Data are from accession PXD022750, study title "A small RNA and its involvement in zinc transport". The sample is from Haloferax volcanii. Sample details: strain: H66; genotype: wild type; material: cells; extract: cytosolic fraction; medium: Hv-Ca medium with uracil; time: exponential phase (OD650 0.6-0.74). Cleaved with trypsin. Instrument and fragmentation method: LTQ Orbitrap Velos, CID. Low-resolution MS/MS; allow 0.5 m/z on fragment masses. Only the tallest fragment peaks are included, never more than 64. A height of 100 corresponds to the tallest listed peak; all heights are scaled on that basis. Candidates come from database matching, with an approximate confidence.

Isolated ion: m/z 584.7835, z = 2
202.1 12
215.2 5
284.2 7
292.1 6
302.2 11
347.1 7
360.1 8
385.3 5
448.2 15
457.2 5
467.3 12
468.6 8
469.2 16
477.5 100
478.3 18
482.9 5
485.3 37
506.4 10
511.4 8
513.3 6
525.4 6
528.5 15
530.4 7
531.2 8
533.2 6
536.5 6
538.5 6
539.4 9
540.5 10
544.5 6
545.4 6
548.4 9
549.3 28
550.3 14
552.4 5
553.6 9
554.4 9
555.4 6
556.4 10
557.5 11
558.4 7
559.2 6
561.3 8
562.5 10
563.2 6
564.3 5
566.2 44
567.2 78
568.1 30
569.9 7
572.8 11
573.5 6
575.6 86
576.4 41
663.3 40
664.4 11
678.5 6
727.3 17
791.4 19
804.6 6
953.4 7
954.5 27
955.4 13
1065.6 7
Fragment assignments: y3 = 347.1, y4 = 448.2, y5 = 549.3, y6 = 663.3, y7 = 791.4, y8 = 954.5, y9^2 = 528.5, b2 = 215.2, b4 = 506.4, y5-18 = 531.2, b3-18 = 360.1, p-18^2 = 575.6, y6 M+1 = 664.4, y8 M+1 = 955.4
Proposed peptides:
1) LTYQNTTGDR - 99%
Theoretical neutral mass: 1167.5520 Da | Error: +0.4 ppm | Cleavages seen: 7 of 9 | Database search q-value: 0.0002 | Precursor neutral mass: 1167.552 Da